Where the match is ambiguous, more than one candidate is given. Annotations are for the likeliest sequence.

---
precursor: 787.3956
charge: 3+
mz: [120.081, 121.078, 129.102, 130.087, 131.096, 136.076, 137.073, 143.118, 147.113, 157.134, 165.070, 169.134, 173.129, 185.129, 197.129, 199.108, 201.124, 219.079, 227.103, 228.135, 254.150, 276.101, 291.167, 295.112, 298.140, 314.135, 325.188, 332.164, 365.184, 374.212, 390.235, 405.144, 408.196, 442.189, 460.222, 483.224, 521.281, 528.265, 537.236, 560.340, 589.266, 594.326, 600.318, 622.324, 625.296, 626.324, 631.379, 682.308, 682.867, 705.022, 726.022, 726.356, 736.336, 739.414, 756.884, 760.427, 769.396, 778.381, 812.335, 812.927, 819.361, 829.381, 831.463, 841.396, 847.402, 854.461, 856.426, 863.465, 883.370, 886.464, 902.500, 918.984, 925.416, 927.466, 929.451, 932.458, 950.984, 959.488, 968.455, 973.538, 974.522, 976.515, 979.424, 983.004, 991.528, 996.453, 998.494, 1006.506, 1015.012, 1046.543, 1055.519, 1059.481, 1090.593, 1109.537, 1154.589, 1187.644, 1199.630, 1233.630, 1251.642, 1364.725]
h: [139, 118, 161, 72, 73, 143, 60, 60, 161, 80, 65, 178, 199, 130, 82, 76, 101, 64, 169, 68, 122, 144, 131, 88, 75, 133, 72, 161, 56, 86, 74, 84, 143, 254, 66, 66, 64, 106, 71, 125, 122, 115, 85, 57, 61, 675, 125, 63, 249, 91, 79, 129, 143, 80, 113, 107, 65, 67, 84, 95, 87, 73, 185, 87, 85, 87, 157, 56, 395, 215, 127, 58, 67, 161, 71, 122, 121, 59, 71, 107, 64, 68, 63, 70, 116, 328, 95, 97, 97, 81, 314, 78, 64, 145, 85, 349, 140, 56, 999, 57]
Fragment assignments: y12 (1251.642); y12^2+ (626.324); b7 (883.370); y12-CH4SO (1187.644); b8 (996.453); y10 (1055.519); y13^2+ (682.867); y16^2+ (886.464); int PV-CO (169.134); y1 (147.113); y8 (927.466); b3 (332.164); y1-H2O (129.102); y7 (856.426); b9 (1109.537); int M[+15.9949]Q (276.101); b6 (736.336); int FM[+15.9949]I (408.196); immonium F (120.081); b2 (185.129); y19^3+ 13C (726.356); b8-CH4SO (932.458); int PVG (254.150); b5 (589.266); y17^2+ (950.984); y10-CH4SO (991.528); y12-CH4SO^2+ (594.326); y10^2+ (528.265); y18^2+ (1015.012); y18-NH3^2+ (1006.506); y9 (998.494); y15^2+ (812.927); int FM[+15.9949] (295.112); b7-CH4SO (819.361); y16-CH4SO^2+ (854.461); int M[+15.9949]IL (374.212); y11 (1154.589); int M[+15.9949]QE (405.144); int PV (197.129); y14^2+ (739.414); a2 (157.134); y19^3+ (726.022); y1-NH3 (130.087); int PVGA (325.188); int EFM[+15.9949]I (537.236); a8 (968.455); y18-CH4SO^2+ (983.004); int VGA (228.135); b4 (460.222); y6 (769.396); int FM[+15.9949]IL (521.281); int AM[+15.9949] (219.079); y11-CH4SO (1090.593); b8-NH3 (979.424); y17-CH4SO^2+ (918.984); y13 (1364.725); y5 (622.324); y3 (365.184); y12-H2O (1233.630); y8-CH4SO (863.465)
Putative peptide: LAM[+15.9949]QEFM[+15.9949]ILPVGAASFKEAM[+15.9949]K
How sure: 99%
Mods: oxidation on M3, oxidation on M7 and oxidation on M20
Chemical formula: C105H170N24O31S3
Calculated mass: 2359.1626 Da
Error: +1.0 ppm
Bonds covered: 17 of 20
Stretches of unproven order: L1-A2, K17-E18, A19-M20

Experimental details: Species: Arabidopsis thaliana. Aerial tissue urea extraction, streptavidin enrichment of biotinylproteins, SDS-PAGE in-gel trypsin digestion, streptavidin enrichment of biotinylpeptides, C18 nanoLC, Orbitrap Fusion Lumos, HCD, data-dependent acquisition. Experimental condition: material: aerial parts; treatment: wind 4 m/s for 5 min; genotype: MKK1-TurboID transgenic. Instrument: Orbitrap Fusion Lumos.